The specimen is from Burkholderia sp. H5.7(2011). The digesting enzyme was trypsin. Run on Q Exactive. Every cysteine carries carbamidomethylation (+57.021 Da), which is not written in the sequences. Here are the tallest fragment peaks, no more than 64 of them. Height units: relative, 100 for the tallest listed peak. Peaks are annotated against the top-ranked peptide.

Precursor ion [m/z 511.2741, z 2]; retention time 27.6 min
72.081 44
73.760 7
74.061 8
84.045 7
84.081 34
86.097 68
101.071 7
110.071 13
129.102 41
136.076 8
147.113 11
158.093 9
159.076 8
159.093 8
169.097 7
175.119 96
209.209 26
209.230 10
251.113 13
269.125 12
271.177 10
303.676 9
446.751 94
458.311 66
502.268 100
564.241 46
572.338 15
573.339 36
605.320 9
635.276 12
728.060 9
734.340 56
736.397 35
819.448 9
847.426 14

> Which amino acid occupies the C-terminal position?
Arginine, written R.

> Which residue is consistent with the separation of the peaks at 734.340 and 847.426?
With a residue mass of 113.084, leucine or isoleucine (L/I) matches the gap of 113.086.

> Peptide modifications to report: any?
No modification to report.

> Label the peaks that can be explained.
y1 +R at 175.119 | y4 +AVI at 458.311 | y5 +D at 573.339 | y6 +Y at 736.397 | y7++ +R at 446.751 | b4 at 564.241 | b5 +A at 635.276 | b6 +V at 734.340 | b7 +I at 847.426 | y1-NH3 at 158.093 | y2-NH3 at 271.177 | b2-NH3 at 269.125 | precursor-H2O++ at 502.268 | imm V at 72.081 | imm E-H2O at 84.045 | imm L/I at 86.097 | imm Y at 136.076

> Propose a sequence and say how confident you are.
ERYDAVIR
Estimated confidence: secure

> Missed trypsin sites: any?
Missed after R2; count 1.

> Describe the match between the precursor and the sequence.
From the calculated m/z, 511.2749, an error of -1.6 ppm follows.